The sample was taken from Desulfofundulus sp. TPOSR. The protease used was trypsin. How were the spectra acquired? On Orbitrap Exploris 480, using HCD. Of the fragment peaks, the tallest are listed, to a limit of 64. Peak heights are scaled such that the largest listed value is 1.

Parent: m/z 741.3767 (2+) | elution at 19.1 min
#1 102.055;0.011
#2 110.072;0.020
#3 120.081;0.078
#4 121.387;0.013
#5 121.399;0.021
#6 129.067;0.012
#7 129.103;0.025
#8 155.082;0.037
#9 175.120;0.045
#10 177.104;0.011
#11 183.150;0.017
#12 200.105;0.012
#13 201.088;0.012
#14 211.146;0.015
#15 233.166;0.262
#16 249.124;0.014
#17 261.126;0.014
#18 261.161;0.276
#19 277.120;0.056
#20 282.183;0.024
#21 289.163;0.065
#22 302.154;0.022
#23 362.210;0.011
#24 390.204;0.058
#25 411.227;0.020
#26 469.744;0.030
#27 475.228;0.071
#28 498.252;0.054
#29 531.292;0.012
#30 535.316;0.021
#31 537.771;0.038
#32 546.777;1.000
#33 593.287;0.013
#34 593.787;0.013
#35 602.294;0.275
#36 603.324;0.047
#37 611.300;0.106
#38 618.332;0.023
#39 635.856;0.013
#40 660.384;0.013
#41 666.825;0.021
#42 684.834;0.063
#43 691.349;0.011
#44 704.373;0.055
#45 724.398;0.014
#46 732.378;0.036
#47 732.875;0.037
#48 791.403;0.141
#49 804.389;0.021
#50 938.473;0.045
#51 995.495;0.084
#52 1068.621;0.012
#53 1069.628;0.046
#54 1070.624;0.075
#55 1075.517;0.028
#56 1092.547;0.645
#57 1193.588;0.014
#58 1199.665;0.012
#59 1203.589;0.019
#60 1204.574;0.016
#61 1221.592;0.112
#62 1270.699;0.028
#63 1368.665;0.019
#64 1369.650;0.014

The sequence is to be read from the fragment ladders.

Precursor neutral mass is 1480.739 Da (m/z 741.3767, charge state 2+).

Reading from the C-terminal end, the y series starts at water plus a proton (19.018):
y1 175.120: +156.102 = R
y2 289.163: +114.043 = N
y 475.228: +186.065 = perhaps W, or A + D, or E + G (order unknown)
y 603.324: +128.096 = K
y 704.373: +101.049 = T
y 791.403: +87.030 = S
y 938.473: +147.070 = F
y 995.495: +57.022 = G
y 1092.547: +97.052 = P
y 1221.592: +129.045 = E
y 1368.665: +147.073 = F
End of the y ladder to MH+: 113.08 = L/I

Starting from a proton (1.007), the b series reads from the N-terminus:
b2 261.161: +260.154 = perhaps F + L/I (order unknown)
b3 390.204: +129.043 = E
b 691.349: +301.145 = residues not identified by this step
b 1193.588: +502.239 = residues not identified by this step
From the final b ion to the full peptide (MH+, water subtracted): 270.15 = perhaps N + R (order unknown)

Sequence with mass gaps: LFEPGFSTK[gap 186.065]NR. Leu and Ile weigh the same, so both are written L.

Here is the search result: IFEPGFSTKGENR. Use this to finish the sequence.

186.065 Da is GE, whose residues add up to 186.064.
Whole peptide: calculated 1480.731 Da, measured 1480.739.

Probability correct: 0.99
Explained peaks:
Imm-E: 102.06
Imm-F: 120.08
internal PG: 155.08
y1: 175.12
a2: 233.17
internal FE-CO: 249.12
b2: 261.16
internal FE: 277.12
y2: 289.16
internal PGF: 302.15
a3: 362.21
b3: 390.20
y8 2+: 469.74
y4: 475.23
y9 2+: 498.25
y10-H2O 2+: 537.77
y10 2+: 546.78
y11-H2O 2+: 602.29
y5: 603.32
y11 2+: 611.30
internal PGFSTK: 618.33
y12 2+: 684.83
b6: 691.35
y6: 704.37
prec-H2O 2+: 732.38
prec-H2O 2+ M+1: 732.88
y7: 791.40
y8: 938.47
y9: 995.50
y10-NH3: 1075.52
y10: 1092.55
b11: 1193.59
y11-H2O: 1203.59
y11-NH3: 1204.57
y11: 1221.59
y12: 1368.67